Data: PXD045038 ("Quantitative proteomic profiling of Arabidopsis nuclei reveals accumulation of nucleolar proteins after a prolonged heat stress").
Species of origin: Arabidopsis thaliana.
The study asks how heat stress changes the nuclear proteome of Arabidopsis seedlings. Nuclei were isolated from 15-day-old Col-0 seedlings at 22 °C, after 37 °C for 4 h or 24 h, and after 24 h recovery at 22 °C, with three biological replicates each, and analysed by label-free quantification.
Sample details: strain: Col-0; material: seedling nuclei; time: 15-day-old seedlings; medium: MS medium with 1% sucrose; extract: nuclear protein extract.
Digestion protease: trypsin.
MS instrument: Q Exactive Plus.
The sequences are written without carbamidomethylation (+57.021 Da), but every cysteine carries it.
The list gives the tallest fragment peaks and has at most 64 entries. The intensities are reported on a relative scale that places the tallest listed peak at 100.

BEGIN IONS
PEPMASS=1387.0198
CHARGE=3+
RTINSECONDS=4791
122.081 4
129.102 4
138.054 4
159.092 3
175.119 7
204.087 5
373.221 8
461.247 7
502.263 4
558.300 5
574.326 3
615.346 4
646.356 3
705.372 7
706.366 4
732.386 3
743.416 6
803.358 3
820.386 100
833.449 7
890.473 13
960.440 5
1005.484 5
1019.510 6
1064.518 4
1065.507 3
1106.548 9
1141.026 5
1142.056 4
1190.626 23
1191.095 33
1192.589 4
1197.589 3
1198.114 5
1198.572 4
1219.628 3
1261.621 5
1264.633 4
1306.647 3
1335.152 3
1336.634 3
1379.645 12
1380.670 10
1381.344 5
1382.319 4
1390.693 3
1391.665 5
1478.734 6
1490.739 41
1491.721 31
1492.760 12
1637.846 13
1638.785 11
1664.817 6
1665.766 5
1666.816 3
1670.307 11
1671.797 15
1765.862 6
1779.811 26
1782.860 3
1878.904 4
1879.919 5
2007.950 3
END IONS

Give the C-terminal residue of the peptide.
R, that is, arginine.

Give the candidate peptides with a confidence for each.
RSNSIFDPFSLDVWDPFKELQFPSSLSGETSAITNAR [firm, 98%]

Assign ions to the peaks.
159.092 (W immonium), 175.119 (y1), 373.221 (int PFK), 461.247 (y4), 502.263 (int PFKE), 558.300 (b5), 574.326 (y5), 615.346 (int PFKEL), 705.372 (b6), 732.386 (y7), 803.358 (b7-NH3), 820.386 (b7), 833.449 (y8), 1019.510 (y10), 1064.518 (b9), 1106.548 (y11), 1190.626 (y22²⁺), 1197.589 (b20²⁺), 1219.628 (y12), 1261.621 (b21²⁺), 1264.633 (b11), 1306.647 (y13), 1335.152 (b22²⁺), 1379.645 (b12), 1381.344 (p-NH3³⁺), 1390.693 (y25²⁺), 1478.734 (b13), 1490.739 (y15), 1664.817 (b14), 1670.307 (y30²⁺), 1765.862 (y17), 1779.811 (b15)

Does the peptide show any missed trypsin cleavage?
Yes; the enzyme missed 2, after R1 and K18.